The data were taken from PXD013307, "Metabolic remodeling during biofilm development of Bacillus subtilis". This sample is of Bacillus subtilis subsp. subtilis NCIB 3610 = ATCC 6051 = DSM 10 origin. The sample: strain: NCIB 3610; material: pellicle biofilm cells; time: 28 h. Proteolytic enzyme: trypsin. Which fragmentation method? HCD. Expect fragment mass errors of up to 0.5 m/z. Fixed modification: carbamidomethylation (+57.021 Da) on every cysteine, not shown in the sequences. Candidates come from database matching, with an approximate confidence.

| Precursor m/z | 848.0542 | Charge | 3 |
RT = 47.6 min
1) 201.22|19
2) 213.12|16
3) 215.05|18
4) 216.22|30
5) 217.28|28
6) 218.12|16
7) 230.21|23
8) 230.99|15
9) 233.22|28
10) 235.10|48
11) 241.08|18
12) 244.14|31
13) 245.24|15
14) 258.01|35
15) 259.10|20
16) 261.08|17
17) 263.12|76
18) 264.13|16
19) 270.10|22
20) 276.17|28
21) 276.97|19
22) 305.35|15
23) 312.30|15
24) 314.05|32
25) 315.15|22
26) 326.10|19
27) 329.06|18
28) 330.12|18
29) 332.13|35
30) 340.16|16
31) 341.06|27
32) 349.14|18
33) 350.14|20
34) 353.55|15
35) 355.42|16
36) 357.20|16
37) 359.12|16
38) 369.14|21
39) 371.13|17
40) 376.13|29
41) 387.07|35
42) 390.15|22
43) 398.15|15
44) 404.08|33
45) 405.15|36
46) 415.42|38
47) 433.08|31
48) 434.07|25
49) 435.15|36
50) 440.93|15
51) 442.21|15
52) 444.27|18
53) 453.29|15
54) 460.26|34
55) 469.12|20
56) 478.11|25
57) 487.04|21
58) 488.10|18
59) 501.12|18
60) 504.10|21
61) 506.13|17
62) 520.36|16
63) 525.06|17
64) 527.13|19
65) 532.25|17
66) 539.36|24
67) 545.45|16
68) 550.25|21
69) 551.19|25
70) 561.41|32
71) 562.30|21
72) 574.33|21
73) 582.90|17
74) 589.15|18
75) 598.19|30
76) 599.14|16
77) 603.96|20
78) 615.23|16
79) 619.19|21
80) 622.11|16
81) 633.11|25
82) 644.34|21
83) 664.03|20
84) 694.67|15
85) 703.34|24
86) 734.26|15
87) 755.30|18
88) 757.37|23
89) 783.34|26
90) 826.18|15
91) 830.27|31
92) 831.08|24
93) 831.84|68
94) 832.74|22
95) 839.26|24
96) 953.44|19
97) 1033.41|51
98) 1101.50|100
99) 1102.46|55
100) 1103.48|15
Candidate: FDSQCGWPSFTKPIEEEVEEK (confidence 99%)
Modifications: only the fixed ones | Elemental formula: C113H164N26O39S | Calculated monoisotopic mass: 2541.1370 Da | Bond coverage: 9 of 20 | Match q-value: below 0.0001 | Protein match: Peptide methionine sulfoxide reductase MsrB (msrB, P54155) | Protein positions: 58-78 | Organism: Bacillus subtilis | Measured neutral mass: 2541.141 Da
Ion assignments: 276.17 y2, 405.15 y3, 504.10 y4, 633.11 y5, 1101.50 y9, 831.84 y14^2+, 1033.41 y17^2+, 263.12 b2, 350.14 b3, 478.11 b4, 332.13 b3-H2O, 460.26 b4-H2O, 235.10 a2, 615.23 y10^2+ or y5-H2O, 1102.46 y9 13C